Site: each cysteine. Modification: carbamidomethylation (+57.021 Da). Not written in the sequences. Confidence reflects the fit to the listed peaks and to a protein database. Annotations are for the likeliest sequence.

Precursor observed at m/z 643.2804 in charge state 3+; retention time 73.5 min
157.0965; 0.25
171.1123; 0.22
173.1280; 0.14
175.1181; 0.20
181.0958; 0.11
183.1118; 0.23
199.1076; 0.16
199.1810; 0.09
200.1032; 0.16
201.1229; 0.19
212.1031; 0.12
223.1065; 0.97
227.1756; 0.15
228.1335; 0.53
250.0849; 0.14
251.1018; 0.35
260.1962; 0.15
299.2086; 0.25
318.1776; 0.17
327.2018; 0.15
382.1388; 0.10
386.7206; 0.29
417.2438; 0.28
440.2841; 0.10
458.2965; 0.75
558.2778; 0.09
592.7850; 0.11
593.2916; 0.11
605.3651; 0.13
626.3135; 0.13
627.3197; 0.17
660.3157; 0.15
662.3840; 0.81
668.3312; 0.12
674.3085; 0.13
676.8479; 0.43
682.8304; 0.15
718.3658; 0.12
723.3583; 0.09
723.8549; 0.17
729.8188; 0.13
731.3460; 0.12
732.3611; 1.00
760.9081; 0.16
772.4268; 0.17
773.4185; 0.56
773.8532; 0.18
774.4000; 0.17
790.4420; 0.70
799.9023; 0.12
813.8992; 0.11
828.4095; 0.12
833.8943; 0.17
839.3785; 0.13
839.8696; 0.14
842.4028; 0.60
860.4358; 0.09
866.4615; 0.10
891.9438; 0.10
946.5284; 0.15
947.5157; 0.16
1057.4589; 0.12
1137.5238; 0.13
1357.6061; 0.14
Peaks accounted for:
* 223.1065 = a2
* 251.1018 = b2
* 382.1388 = b3
* 660.3157 = y6
* 674.3085 = y12(2+)
* 729.8188 = y13-NH3(2+)
* 731.3460 = y7
* 773.8532 = y14(2+)
* 839.3785 = y15(2+)
Interpretation: SYMAQMDQELAHTSMGK (0.90)
PTMs: none; Precursor error: -4.2 ppm; Explained intensity: 15%; Backbone bonds with an ion: 5 of 16; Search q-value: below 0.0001
Probably mixed in: VGAVDADKHQSLGGQYGVQGFPTIK, 4+, precursor 643.83. Ions: b2 157.0965, b3 228.1335, y2 260.1962, b4 327.2018, y4 458.2965, y5 605.3651, y6 662.3840, y7 790.4420

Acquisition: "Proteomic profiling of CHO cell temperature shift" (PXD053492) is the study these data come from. Species: Cricetulus griseus. Conditions of this sample: strain: CHO-K1 (monoclonal antibody producing); material: cells; medium: SFM-II; treatment: temperature shift to 31 °C. Peptides were generated by digestion with trypsin. The fragmentation method was HCD, and the measurements were made on Orbitrap Eclipse.